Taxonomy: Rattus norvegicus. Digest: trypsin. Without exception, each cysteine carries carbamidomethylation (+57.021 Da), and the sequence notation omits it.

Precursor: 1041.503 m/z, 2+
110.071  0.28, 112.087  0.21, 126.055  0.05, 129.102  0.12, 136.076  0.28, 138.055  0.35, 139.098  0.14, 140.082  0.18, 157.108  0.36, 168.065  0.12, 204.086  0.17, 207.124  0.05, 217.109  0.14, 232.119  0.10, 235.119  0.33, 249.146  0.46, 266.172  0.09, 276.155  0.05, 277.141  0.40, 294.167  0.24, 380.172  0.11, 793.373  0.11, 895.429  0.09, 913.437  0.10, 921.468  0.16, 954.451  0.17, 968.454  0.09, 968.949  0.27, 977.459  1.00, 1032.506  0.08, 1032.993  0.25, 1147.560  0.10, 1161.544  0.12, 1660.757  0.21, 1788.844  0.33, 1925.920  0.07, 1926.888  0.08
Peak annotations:
- y7, 921.468
- y9, 1147.560
- y14, 1788.844
- y15, 1925.920
- b2, 294.167
- b8, 1032.506
- b9, 1161.544
- b15++, 968.454
- y1-H2O, 129.102
- y15-H2O++, 954.451
- b2-H2O, 276.155
- b2-NH3, 277.141
- a2, 266.172
- p-NH3++, 1032.993
- immonium H, 110.071
- immonium R-NH3, 112.087
- immonium Y, 136.076
Proposed peptide: RHPYFYAPELLYYAEK and a sodium ion in place of a proton (+21.982 Da), position not fixed by the fragments
Confidence in the match: 40%